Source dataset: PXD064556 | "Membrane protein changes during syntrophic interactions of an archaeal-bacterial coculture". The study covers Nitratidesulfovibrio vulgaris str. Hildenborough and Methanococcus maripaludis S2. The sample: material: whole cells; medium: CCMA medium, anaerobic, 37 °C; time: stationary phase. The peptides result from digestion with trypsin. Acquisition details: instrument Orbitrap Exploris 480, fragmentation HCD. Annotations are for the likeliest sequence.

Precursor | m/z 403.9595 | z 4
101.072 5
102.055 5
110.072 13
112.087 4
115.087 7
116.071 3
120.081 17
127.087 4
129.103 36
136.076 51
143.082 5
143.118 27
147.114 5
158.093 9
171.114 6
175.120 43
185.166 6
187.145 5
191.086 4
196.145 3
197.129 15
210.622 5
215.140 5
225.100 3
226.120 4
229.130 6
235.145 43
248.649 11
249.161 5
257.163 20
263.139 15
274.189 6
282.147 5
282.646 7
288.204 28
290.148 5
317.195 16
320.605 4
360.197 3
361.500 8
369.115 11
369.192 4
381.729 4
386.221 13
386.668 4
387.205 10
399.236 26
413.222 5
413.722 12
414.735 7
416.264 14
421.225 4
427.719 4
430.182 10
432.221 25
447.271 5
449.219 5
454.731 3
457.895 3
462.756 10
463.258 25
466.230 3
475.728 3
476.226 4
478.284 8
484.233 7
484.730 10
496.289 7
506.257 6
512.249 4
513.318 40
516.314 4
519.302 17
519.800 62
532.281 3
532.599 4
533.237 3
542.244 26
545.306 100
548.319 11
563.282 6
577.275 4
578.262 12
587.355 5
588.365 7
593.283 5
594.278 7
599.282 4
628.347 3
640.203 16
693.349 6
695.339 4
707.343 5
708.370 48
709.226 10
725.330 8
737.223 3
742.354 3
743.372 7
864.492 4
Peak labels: y1 +R 175.120 | y2 +L 288.204 | y3 +Q 416.264 | y4 +P 513.318 | y4^2 257.163 | y5 +D 628.347 | y6 +D 743.372 | y11^3 457.895 | b6 742.354 | b10^2 599.282 | y1-NH3 158.093 | y3-NH3 399.236 | y4-NH3 496.289 | y4-NH3^2 248.649 | y7-NH3^2 427.719 | b4-NH3 449.219 | b5-H2O 577.275 | b5-NH3 578.262 | b6-NH3 725.330 | b8-H2O^2 484.233 | b8-NH3^2 484.730 | b9-NH3^2 542.244 | a1 101.072 | imm E 102.055 | imm H 110.072 | imm R-NH3 112.087 | imm F 120.081
Proposed peptides:
1) QLSHEFKDDPQLR (99%)
PTMs: none; Elemental formula: C70H109N21O23; Intensity explained: 29%; Bond coverage: 8 of 12; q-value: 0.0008; Taxon: Nitratidesulfovibrio vulgaris; Precursor neutral mass: 1611.809 Da